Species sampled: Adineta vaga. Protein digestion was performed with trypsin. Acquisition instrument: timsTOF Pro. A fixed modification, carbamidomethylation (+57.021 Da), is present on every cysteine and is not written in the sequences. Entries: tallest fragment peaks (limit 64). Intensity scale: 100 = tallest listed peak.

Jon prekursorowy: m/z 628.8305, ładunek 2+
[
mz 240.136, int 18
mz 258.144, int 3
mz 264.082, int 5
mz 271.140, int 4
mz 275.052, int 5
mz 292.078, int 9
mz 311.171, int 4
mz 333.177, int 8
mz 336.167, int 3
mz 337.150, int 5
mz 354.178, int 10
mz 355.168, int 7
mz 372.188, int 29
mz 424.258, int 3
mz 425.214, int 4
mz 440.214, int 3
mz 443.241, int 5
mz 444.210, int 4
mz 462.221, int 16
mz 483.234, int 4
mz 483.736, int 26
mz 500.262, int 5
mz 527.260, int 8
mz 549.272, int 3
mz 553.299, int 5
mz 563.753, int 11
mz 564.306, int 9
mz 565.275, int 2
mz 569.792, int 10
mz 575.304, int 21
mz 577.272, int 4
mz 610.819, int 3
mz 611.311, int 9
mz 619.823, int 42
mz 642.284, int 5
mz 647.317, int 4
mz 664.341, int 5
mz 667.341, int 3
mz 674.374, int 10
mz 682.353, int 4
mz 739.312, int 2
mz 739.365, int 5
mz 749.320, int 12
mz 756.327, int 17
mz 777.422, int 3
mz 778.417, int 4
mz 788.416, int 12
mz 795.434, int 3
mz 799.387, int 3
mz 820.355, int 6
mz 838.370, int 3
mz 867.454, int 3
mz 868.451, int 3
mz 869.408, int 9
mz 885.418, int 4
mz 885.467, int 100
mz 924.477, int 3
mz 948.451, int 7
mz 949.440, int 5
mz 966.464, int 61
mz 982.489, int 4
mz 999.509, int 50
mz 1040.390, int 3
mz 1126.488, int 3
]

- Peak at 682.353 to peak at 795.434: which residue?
  A gap of 113.081 fits leucine or isoleucine (L/I), residue mass 113.084.

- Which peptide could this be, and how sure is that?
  {"EKNPNVIEGEK": "firm, 99%"}

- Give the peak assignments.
  y8 (885.47), y9 (999.51), parent-H2O^2+ (619.82), b3 (372.19), y5 (575.30), b2-H2O (240.14), y4 (462.22), y7 (788.42), y6 (674.37), b3-H2O (354.18), y10^2+ (564.31), y3 (333.18), y8^2+ (443.24), internal-PNVIE (553.30), b6-H2O (664.34), y9^2+ (500.26), b6 (682.35), y9-NH3 (982.49), b7-NH3 (778.42), internal-NPNV (425.21), y4-H2O (444.21), internal-PNV (311.17), b2 (258.14), internal-PNVI (424.26), y8-NH3 (868.45), y8-H2O (867.45), b8 (924.48), b7 (795.43), b7-H2O (777.42), b5-H2O (565.28)
Likely co-fragmented peptide: MCPINDHGDAK/2 at m/z 629.27, with b2 (292.08), y5 (527.26), y6 (642.28), y7 (756.33), y8 (869.41), y9 (966.46), b9 (1040.39), y10 (1126.49)